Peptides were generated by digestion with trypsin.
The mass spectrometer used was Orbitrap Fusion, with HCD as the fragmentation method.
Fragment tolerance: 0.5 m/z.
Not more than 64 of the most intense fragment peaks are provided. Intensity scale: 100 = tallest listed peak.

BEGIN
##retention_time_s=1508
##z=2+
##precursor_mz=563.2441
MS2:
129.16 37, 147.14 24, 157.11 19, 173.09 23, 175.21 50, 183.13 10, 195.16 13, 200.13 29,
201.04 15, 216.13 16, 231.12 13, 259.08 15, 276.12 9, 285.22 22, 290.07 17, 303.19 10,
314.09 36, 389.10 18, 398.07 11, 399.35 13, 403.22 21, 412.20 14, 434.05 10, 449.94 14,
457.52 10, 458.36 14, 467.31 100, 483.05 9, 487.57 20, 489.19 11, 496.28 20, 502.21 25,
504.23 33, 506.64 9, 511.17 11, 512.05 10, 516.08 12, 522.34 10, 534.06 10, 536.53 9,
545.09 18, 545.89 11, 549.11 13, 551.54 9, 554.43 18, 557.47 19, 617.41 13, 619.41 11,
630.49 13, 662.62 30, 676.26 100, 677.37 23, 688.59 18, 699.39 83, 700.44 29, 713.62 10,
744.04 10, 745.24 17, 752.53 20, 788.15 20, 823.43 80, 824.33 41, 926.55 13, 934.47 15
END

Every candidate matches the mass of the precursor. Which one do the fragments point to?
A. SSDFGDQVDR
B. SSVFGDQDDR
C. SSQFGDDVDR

Selected: C, SSQFGDDVDR.

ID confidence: secure
Peak annotations:
| m/z | ion |
|---|---|
| 676.26 | y6 |
| 823.43 | y7 |
| 175.21 | y1 or b2 |
| 824.33 | y7 M+1 |
| 504.23 | y4 |
| 147.14 | a2 |
| 677.37 | y6 M+1 |
| 285.22 | b3-H2O |
| 157.11 | b2-H2O or y1-H2O |
| 554.43 | prec-H2O 2+ |
| 389.10 | y3 |
| 290.07 | y2 |
| 934.47 | b9-NH3 or y8-NH3 |
| 412.20 | y7 2+ |
| 619.41 | y5 |
| 489.19 | b5-H2O |
| 303.19 | b3 |